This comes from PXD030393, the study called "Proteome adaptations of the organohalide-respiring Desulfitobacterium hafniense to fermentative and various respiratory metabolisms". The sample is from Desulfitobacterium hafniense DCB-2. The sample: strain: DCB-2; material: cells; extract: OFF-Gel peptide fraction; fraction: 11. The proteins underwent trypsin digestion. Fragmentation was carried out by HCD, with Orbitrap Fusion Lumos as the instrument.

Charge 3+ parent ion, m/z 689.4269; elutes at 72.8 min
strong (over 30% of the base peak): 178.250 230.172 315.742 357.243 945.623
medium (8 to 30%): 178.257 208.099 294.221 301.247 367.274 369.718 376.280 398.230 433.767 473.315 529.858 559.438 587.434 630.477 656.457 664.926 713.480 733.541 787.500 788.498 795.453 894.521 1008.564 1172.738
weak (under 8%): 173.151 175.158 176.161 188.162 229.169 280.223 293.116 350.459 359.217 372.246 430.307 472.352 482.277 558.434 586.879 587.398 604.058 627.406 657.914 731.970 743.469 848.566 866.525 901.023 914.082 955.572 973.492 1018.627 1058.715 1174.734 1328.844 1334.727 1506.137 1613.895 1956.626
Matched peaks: 376.280 (y1 +K[TMT6plex]) | 733.541 (y2 +K[TMT6plex]) | 367.274 (y2++) | 848.566 (y3 +D) | 945.623 (y4 +P) | 473.315 (y4++) | 1058.715 (y5 +L) | 529.858 (y5++) | 586.879 (y6++ +N) | 1328.844 (y8 +GV) | 664.926 (y8++) | 587.434 (b1 +[TMT6plex]-K[TMT6plex]) | 294.221 (b1++) | 369.718 (b2++ +C[Trioxidation]) | 795.453 (b3 +G) | 398.230 (b3++) | 894.521 (b4 +V) | 1008.564 (b5 +N) | 627.406 (y7-H2O++) | 559.438 (a1) | 866.525 (a4) | 230.172 (whole tag)
Top candidate: [TMT6plex]-K[TMT6plex]C[Trioxidation]GVNLPDK[TMT6plex]K[TMT6plex] (very likely, 90%)
Calculated monoisotopic mass: 2065.2377 Da
Error: +10.2 ppm
Bond coverage: 9 of 9
From protein: Large ribosomal subunit protein uL24 (rplX, Q250M1)
Residues: 103-112
Taxon: Desulfitobacterium hafniense
Neutral mass: 2065.259 Da
Residues whose order the peaks leave open: none